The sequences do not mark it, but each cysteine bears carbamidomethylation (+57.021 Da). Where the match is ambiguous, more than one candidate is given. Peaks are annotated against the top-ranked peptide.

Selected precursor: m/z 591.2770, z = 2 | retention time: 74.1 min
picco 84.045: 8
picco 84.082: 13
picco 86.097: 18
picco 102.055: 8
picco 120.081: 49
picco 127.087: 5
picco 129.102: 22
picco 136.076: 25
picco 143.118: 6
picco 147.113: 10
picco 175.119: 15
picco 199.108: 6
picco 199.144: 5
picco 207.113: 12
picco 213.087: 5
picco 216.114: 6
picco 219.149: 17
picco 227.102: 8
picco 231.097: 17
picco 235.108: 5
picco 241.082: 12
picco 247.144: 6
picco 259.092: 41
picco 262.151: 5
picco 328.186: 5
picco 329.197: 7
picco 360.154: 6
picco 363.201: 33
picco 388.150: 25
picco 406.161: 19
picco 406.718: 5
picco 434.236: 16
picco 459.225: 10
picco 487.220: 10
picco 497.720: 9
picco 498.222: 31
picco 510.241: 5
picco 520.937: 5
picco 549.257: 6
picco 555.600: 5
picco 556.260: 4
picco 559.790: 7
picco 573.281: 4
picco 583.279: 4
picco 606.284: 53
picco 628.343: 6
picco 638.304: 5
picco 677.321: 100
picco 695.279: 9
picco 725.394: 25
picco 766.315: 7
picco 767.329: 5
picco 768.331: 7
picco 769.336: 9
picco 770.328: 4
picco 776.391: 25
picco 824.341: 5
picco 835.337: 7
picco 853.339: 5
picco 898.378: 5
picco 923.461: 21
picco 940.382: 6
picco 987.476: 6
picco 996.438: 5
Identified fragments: imm E-H2O at 84.045, a1 at 102.055, imm F at 120.081, y1 at 175.119, int(FV-CO) at 219.149, a2 at 231.097, b2-H2O at 241.082, int(FV) at 247.144, b2 at 259.092, y2 at 262.151, b3-H2O at 388.150, b3 at 406.161, y4 at 434.236, b4-H2O at 487.220, y6 at 606.284, y7 at 677.321, y8 at 776.391, y9 at 923.461
First choice: EEFVAGDTASR
Probability: 0.99
Chemical formula: C49H76N14O20; Monoisotopic mass: 1180.5360 Da; Precursor mass error: +2.9 ppm; Backbone bonds with an ion: 7 of 10; Measured neutral mass: 1180.539 Da; Order taken from the database: G6-D7, T8-A9

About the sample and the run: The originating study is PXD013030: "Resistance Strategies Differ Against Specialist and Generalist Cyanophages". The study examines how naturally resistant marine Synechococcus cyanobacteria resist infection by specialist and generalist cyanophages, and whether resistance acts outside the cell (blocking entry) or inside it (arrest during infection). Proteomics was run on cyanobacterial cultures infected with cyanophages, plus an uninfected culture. Conditions of this sample: organism: Synechococcus; treatment: cyanophage infection. The protein sample was treated with trypsin for digestion. Setup: Q Exactive, HCD.